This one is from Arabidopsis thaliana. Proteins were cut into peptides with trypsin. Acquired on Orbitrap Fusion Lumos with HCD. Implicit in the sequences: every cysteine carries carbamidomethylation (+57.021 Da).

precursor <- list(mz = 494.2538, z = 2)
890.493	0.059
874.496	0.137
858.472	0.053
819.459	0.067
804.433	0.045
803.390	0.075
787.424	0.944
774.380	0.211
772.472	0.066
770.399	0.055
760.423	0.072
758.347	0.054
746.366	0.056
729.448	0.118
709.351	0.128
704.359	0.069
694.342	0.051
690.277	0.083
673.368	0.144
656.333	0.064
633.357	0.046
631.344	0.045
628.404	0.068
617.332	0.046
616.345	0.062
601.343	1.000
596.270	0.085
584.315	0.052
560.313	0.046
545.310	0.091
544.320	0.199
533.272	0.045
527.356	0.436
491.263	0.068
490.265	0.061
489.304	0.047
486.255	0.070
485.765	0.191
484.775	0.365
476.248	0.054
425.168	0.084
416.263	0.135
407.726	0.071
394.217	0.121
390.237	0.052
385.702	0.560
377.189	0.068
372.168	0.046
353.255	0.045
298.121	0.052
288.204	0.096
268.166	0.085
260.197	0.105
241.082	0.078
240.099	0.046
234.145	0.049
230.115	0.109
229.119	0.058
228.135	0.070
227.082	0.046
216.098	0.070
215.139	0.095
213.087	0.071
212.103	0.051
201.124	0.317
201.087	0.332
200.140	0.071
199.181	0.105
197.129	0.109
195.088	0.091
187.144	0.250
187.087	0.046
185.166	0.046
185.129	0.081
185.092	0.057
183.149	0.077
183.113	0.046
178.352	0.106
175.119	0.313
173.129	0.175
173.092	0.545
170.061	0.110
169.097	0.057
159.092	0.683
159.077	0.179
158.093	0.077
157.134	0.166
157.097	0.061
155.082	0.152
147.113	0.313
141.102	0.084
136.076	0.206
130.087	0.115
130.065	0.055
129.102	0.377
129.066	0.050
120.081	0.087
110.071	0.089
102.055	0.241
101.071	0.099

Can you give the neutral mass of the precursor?
In daltons, 986.493, from (m/z − 1.00728) × 2.

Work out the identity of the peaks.
ion	m/z
imm Q	101.071
imm E	102.055
y1-NH3	158.093
imm W	159.092
a2	173.092
y1	175.119
b2	201.087
y2	288.204
WGQ internal	372.168
y6-NH3²⁺	385.702
y6²⁺	394.217
y3	416.263
y4	544.320
y5-NH3	584.315
y5	601.343
y6-NH3	770.399
y6	787.424

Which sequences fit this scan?
AEWGQQIR
Assignment confidence: confident

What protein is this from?
Peptide chain release factor PrfB1, chloroplastic (PRFB1, Q9LVY0), residues 397 to 404 (shared; other genes: 3).

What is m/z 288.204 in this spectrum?
The peak at m/z 288.204 is the ion y2, which here means the last 2 residues (IR), charge 1+.

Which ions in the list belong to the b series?
b2.

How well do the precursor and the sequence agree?
The m/z should be 494.2540 in theory, so the error is -0.3 ppm.